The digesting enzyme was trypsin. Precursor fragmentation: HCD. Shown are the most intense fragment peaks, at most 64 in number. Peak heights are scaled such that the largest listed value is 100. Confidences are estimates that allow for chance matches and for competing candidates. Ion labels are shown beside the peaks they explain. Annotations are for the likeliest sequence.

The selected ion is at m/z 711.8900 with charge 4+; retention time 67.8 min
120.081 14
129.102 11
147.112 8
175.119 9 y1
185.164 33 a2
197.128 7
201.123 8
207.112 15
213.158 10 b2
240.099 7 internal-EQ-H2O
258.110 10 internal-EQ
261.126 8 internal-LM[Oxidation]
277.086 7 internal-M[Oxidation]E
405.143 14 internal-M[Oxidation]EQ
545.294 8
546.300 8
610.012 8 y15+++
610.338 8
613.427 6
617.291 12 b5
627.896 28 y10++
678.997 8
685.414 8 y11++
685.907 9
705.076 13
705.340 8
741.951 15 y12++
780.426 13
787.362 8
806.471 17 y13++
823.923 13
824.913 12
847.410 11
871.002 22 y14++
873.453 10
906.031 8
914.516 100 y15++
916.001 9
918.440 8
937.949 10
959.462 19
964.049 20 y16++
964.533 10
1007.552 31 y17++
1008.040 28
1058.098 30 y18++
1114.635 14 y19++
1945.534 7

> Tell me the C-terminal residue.
Arginine [R].

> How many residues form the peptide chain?
Peptide length = 24 residues.

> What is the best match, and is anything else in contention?
VLM[Oxidation]EQLTSVSEELDVRKEEVLILR - 0.99

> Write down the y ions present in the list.
y1, y10, y11, y12, y13, y14, y15, y16, y17, y18 and y19.

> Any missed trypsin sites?
2 missed: after R16 and K17.

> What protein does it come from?
Unconventional myosin-Va (MYO5A, Q9Y4I1, Homo sapiens), residues 1247 to 1270; the same sequence is also encoded elsewhere (other genes: 1).

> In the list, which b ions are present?
b2 and b5.